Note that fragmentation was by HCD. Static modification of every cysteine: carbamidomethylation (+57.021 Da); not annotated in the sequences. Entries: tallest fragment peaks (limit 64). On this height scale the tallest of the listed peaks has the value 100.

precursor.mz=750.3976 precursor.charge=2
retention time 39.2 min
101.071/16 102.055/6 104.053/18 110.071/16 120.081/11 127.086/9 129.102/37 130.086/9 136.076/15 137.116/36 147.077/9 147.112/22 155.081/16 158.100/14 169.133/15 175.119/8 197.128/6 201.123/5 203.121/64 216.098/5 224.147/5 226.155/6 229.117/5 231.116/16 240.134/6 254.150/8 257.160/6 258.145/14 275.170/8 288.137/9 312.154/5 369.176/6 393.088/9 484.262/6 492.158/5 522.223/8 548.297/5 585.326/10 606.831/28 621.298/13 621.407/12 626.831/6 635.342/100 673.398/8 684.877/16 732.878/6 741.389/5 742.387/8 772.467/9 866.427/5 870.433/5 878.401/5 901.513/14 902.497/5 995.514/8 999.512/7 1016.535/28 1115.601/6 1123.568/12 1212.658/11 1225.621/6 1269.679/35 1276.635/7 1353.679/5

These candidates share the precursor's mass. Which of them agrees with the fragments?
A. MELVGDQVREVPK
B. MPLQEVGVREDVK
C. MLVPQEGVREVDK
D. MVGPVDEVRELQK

Candidate D. Totals of matched b and y ions: 3 for A, 4 for B, 3 for C and 17 for D.

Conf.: 99%
Ions assigned: [(101.071, "Q immonium"), (102.055, "E immonium"), (104.053, "M immonium"), (127.086, "int GP-CO"), (129.102, "y1-H2O"), (130.086, "y1-NH3"), (147.112, "y1"), (155.081, "int GP"), (169.133, "int PV-CO"), (197.128, "int PV"), (201.123, "int EV-CO"), (203.121, "a2"), (229.117, "int EV"), (231.116, "b2"), (254.150, "int VGP"), (257.160, "y2-H2O"), (258.145, "y2-NH3"), (275.170, "y2"), (288.137, "b3"), (312.154, "int PVD"), (369.176, "int GPVD"), (484.262, "b5"), (606.831, "y10^2+"), (626.831, "y11-NH3^2+"), (635.342, "y11^2+"), (673.398, "y5"), (684.877, "y12^2+"), (741.389, "precursor-H2O^2+"), (772.467, "y6"), (901.513, "y7"), (999.512, "y8-NH3"), (1016.535, "y8"), (1115.601, "y9"), (1212.658, "y10"), (1225.621, "b11"), (1269.679, "y11"), (1353.679, "b12")]